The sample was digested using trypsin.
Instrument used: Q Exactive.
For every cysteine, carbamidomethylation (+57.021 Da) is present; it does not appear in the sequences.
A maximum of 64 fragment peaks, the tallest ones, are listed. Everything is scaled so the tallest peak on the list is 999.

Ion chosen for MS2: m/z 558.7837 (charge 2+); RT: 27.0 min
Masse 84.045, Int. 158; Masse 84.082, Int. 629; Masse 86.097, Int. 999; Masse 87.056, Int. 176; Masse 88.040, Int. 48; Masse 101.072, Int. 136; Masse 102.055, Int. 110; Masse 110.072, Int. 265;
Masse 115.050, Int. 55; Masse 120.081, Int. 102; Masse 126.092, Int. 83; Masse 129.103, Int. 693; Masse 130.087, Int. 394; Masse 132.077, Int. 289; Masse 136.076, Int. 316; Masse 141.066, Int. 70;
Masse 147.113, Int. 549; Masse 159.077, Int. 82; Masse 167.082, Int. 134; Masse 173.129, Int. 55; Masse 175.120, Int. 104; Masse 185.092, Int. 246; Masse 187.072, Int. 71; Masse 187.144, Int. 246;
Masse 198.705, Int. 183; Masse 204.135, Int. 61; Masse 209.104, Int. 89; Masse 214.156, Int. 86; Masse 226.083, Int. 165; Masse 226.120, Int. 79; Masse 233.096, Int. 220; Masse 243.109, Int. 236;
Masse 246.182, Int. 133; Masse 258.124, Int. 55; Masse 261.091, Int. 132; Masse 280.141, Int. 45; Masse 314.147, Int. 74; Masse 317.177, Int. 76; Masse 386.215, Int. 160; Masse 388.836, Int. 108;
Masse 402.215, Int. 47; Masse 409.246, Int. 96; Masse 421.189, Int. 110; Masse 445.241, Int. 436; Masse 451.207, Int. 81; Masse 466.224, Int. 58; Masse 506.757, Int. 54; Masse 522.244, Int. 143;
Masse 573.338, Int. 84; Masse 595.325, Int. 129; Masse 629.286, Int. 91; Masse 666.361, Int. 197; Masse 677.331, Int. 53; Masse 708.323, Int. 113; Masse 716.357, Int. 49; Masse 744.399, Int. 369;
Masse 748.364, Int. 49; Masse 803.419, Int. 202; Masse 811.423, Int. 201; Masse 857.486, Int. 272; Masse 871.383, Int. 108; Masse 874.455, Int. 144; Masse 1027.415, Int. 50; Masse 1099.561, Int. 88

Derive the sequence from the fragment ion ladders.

A neutral mass of 1115.553 Da follows from the precursor at m/z 558.7837 with charge 2+.

y ladder (C-terminus first), start = water + proton (19.018):
y1 147.113: +128.095 = K
y2 246.182: +99.069 = V
y3 409.246: +163.064 = Y
y4 595.325: +186.079 = W
y5 666.361: +71.036 = A
y6 803.419: +137.058 = H
y7 874.455: +71.036 = A
Last y ion to whole peptide (MH+): 242.11 = a gap that may be N + Q (this step gives no order)

Here is the b series, read from the N-terminus and starting from a proton (1.007):
b2 243.109: +242.102 = a gap that may be N + Q (this step gives no order)
b3 314.147: +71.038 = A
b4 451.207: +137.060 = H
b5 522.244: +71.037 = A
b6 708.323: +186.079 = W
b7 871.383: +163.060 = Y
From the last b ion to the whole peptide (MH+ - H2O): 227.17 = a gap that may be K + V (this step gives no order)

Together the steps give [242.102]AHAWYVK, with each open stretch written as its mass.

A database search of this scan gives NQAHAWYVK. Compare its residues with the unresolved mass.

242.102 Da is NQ, whose residues add up to 242.102.
The peptide's calculated mass is 1115.551 Da.

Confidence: almost certain
Assigned peaks: immonium Q-NH3 at 84.045; immonium K-NH3 at 84.082; a1 at 87.056; immonium Q at 101.072; immonium H at 110.072; y1-H2O at 129.103; y1-NH3 at 130.087; immonium Y at 136.076; y1 at 147.113; b2-NH3 at 226.083; b2 at 243.109; y2 at 246.182; internal AHA at 280.141; b3 at 314.147; y6^2 at 402.215; y3 at 409.246; internal AWY at 421.189; b4 at 451.207; internal AHAW at 466.224; b5 at 522.244; y4 at 595.325; y5 at 666.361; b6 at 708.323; y6 at 803.419; b7 at 871.383; y7 at 874.455